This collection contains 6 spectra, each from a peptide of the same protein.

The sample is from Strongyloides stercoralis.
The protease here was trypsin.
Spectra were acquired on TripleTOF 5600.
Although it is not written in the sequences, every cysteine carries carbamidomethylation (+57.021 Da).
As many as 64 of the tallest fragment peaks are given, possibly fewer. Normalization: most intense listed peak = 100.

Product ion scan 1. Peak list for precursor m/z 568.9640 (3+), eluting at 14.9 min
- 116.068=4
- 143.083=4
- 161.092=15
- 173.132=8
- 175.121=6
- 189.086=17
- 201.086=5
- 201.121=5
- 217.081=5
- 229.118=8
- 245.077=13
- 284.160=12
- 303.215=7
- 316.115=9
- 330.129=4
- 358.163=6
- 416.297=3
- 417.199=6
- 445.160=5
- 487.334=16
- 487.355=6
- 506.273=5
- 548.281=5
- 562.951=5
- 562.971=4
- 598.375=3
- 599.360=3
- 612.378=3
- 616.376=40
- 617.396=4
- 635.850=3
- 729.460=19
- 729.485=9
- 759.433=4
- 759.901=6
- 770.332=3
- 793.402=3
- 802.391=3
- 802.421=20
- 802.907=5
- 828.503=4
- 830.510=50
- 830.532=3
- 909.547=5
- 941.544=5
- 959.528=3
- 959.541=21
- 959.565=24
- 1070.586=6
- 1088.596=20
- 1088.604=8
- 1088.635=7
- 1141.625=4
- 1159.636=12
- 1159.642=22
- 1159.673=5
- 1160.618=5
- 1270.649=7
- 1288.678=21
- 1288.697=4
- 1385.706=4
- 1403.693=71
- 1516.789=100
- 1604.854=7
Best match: TSLDEAEETIEALKR [confident, 99%]
Ions assigned: {"y1 +R": 175.121, "y2 +K": 303.215, "y3 +L": 416.297, "y4 +A": 487.334, "y5 +E": 616.376, "y6 +I": 729.460, "y7 +T": 830.510, "y8 +E": 959.541, "y9 +E": 1088.596, "y10 +A": 1159.636, "y11 +E": 1288.678, "y12 +D": 1403.693, "y13 +L": 1516.789, "y14 2+ +S": 802.421, "b2 +TS": 189.086, "b4 +LD": 417.199, "y5-H2O": 598.375, "y5-NH3": 599.360, "y8-H2O": 941.544, "y9-H2O": 1070.586, "y10-H2O": 1141.625, "y11-H2O": 1270.649, "y12-H2O": 1385.706, "y14-H2O 2+": 793.402, "b3-H2O": 284.160, "a2": 161.092, "p-H2O 3+": 562.951, "internal-EA": 201.086, "internal-DE-CO": 217.081, "internal-LD": 229.118, "internal-DE": 245.077, "internal-DEA": 316.115, "internal-EAE": 330.129, "internal-LDE": 358.163, "internal-DEAE": 445.160}

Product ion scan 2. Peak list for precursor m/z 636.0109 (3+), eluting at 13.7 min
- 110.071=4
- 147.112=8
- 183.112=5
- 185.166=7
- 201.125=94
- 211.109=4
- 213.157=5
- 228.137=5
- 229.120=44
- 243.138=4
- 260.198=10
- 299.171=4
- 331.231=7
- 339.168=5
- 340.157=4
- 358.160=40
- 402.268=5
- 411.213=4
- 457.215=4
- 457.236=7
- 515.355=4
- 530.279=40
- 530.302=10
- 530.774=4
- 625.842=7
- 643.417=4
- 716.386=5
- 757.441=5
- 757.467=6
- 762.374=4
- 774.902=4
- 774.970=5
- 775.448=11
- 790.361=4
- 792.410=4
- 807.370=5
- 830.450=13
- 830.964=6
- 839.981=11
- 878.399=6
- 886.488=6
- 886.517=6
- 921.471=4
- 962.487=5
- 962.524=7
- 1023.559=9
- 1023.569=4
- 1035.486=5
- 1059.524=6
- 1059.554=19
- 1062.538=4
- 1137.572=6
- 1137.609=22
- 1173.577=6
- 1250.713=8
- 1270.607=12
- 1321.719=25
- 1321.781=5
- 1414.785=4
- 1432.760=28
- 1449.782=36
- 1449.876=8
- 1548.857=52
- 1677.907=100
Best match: DLEVQALNHENQLAAIK [confident, 99%]
Ions assigned: {"y1 +K": 147.112, "y2 +I": 260.198, "y3 +A": 331.231, "y4 +A": 402.268, "y5 +L": 515.355, "y6 +Q": 643.417, "y7 +N": 757.467, "y8 +E": 886.488, "y9 +H": 1023.559, "y10 +N": 1137.609, "y11 2+ +L": 625.842, "y12 +A": 1321.719, "y13 +Q": 1449.782, "y14 +V": 1548.857, "y15 +E": 1677.907, "b2 +DL": 229.120, "b3 +E": 358.160, "b4 +V": 457.236, "y13-NH3": 1432.760, "y13-H2O 2+": 716.386, "y15-H2O 2+": 830.450, "b2-H2O": 211.109, "b3-H2O": 340.157, "a2": 201.125, "internal-VQA": 299.171, "imm(H)": 110.071}

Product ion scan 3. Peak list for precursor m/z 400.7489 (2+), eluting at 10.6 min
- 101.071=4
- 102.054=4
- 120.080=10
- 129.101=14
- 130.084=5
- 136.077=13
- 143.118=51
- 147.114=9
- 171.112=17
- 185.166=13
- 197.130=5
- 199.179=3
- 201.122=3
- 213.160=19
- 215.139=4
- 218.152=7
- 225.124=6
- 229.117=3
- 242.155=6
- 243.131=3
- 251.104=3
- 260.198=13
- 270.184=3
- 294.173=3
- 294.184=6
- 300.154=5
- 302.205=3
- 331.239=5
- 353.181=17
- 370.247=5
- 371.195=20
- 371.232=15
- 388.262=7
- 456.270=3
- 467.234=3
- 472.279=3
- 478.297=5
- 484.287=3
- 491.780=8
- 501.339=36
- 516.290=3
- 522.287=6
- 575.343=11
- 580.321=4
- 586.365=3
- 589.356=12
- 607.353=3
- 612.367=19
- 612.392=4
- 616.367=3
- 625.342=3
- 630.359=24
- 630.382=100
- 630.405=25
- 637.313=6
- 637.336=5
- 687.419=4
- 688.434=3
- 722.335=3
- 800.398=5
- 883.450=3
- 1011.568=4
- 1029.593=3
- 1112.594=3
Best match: GLELQIK [confident, 99%]
Ions assigned: {"y1 +K": 147.114, "y2 +I": 260.198, "y3 +Q": 388.262, "y4 +L": 501.339, "y5 +E": 630.382, "b2 +GL": 171.112, "b3 +E": 300.154, "y1-H2O": 129.101, "y1-NH3": 130.084, "y3-H2O": 370.247, "y3-NH3": 371.232, "y5-H2O": 612.367, "a2": 143.118, "internal-ELQ-H2O": 353.181, "internal-ELQ": 371.195, "imm(Q)": 101.071, "imm(E)": 102.054}

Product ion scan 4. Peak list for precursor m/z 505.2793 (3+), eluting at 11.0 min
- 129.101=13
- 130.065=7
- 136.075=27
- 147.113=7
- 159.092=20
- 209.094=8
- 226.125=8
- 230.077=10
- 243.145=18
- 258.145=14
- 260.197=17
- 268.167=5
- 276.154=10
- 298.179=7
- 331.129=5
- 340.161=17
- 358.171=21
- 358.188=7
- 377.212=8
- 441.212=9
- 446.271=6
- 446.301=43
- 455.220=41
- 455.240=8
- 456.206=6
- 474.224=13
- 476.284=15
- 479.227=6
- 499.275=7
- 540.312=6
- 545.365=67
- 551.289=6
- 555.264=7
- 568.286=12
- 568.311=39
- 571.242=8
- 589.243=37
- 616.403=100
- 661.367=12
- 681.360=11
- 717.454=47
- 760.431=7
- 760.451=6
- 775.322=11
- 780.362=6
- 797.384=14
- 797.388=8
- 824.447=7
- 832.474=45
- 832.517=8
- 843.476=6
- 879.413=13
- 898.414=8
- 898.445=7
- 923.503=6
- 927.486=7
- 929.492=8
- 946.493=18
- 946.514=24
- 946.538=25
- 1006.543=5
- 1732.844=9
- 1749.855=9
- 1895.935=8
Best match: NKDPLNDTAVSVLK [confident, 99%]
Ions assigned: {"y1 +K": 147.113, "y2 +L": 260.197, "y4 +SV": 446.301, "y5 +V": 545.365, "y6 +A": 616.403, "y7 +T": 717.454, "y8 +D": 832.474, "y9 +N": 946.514, "b2 +NK": 243.145, "b3 +D": 358.171, "b4 +P": 455.220, "b5 +L": 568.311, "b7 +ND": 797.384, "b8 +T": 898.414, "y1-H2O": 129.101, "y9-NH3": 929.492, "b3-H2O": 340.161, "b5-NH3": 551.289, "b7-NH3": 780.362, "b8-NH3 2+": 441.212, "a5": 540.312, "p-H2O 3+": 499.275, "internal-ND": 230.077, "internal-AVS": 258.145}

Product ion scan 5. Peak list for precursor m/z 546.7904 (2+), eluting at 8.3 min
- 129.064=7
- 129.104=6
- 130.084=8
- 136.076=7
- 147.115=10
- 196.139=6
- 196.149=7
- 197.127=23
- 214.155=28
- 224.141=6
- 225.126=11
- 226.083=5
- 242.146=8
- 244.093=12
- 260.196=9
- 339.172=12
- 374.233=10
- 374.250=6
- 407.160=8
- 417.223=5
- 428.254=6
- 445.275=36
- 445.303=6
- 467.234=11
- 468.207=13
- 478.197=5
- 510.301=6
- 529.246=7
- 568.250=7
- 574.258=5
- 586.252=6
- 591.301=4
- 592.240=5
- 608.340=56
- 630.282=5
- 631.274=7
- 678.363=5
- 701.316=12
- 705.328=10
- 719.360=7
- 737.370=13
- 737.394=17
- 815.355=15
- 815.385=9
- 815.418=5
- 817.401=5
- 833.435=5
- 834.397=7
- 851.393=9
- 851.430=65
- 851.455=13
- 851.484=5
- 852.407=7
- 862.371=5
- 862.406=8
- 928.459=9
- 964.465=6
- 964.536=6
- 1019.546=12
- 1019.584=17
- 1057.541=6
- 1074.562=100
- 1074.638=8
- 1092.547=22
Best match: QINEYANIK [confident, 99%]
Ions assigned: {"y1 +K": 147.115, "y2 +I": 260.196, "y3 +N": 374.233, "y4 +A": 445.275, "y5 +Y": 608.340, "y6 +E": 737.394, "y7 +N": 851.430, "b2 +QI": 242.146, "y1-H2O": 129.104, "y1-NH3": 130.084, "y4-NH3": 428.254, "y6-H2O": 719.360, "y7-NH3": 834.397, "b2-H2O": 224.141, "b2-NH3": 225.126, "b3-NH3": 339.172, "b4-H2O": 467.234, "b4-NH3": 468.207, "b5-H2O": 630.282, "b5-NH3": 631.274, "b6-H2O": 701.316, "b7-H2O": 815.355, "b8-H2O": 928.459, "a2": 214.155, "internal-NE-H2O": 226.083, "internal-NE": 244.093, "imm(Y)": 136.076}

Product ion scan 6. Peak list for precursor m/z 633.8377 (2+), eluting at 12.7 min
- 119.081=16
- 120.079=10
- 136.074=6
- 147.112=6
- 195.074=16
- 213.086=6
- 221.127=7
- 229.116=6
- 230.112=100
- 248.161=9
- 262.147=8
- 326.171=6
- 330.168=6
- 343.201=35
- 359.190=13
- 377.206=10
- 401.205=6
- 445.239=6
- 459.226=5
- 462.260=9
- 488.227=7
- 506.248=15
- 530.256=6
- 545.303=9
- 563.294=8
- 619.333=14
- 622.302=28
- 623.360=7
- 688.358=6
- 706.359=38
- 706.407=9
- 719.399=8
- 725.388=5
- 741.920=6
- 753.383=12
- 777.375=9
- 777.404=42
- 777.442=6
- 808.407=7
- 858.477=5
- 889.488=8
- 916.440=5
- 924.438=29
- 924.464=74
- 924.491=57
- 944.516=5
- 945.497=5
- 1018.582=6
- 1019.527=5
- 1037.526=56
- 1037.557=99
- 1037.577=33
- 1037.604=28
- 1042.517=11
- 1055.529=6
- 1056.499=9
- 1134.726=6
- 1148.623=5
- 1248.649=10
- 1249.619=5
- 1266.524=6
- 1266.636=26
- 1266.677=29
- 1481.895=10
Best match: TQLFASLEETK [confident, 99%]
Ions assigned: {"y1 +K": 147.112, "y2 +T": 248.161, "y3 +E": 377.206, "y4 +E": 506.248, "y5 +L": 619.333, "y6 +S": 706.359, "y7 +A": 777.404, "y8 +F": 924.464, "y9 +L": 1037.557, "b2 +TQ": 230.112, "b3 +L": 343.201, "y3-H2O": 359.190, "y6-H2O": 688.358, "y9-H2O": 1019.527, "b2-NH3": 213.086, "b3-NH3": 326.171, "internal-SLE": 330.168, "internal-ASLE": 401.205, "imm(F)": 120.079}

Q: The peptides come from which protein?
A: Myosin head (A0A0K0E2W2).